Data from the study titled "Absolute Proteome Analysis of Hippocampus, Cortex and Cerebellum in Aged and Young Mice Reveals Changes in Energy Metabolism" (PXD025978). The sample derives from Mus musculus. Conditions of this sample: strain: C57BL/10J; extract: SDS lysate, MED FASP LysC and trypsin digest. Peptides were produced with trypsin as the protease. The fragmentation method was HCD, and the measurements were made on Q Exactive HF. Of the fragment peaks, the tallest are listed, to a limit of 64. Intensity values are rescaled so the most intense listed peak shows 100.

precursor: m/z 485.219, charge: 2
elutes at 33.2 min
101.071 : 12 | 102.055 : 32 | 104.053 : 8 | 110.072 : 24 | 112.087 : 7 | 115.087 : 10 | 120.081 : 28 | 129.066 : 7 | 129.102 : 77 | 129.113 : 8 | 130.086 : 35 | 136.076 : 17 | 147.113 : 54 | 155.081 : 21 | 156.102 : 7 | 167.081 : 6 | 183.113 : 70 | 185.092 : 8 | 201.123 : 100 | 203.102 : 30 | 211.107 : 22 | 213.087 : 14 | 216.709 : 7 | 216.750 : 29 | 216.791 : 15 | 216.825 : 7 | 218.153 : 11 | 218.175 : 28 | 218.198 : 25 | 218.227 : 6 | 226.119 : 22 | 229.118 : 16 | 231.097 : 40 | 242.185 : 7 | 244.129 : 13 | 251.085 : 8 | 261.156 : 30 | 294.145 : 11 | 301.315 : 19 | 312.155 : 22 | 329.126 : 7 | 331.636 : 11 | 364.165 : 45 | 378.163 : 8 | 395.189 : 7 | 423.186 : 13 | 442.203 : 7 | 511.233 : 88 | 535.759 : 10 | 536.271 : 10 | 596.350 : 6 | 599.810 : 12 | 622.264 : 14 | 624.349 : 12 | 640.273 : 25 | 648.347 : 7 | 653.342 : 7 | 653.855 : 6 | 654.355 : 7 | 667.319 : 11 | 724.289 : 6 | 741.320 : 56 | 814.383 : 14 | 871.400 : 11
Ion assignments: 147.113 is y_1 +K | 261.156 is y_2 +N | 364.165 is y_3 +C | 511.233 is y_4 +F | 640.273 is y_5 +E | 741.320 is y_6 +T | 229.118 is b_2 +EV | 129.102 is y_1-H2O | 130.086 is y_1-NH3 | 244.129 is y_2-NH3 | 622.264 is y_5-H2O | 211.107 is b_2-H2O | 312.155 is b_3-H2O | 102.055 is a_1 | 201.123 is a_2 | 203.102 is internal TE-CO | 213.087 is internal TE-H2O | 231.097 is internal TE | 251.085 is internal FC | 378.163 is internal TEF | 120.081 is Imm-F
Proposed peptide: EVTEFCNK
How sure: almost certain, 99%
Other possibilities: none
Modified residues: none; Formula: C41H64N10O15S; Calculated mass: 968.4273 Da; Backbone bonds with an ion: 6 of 7; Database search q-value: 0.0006; From protein: Prostaglandin E synthase 2 (Ptges2, Q8BWM0); Precursor neutral mass: 968.423 Da; Residues whose order the peaks leave open: E1-V2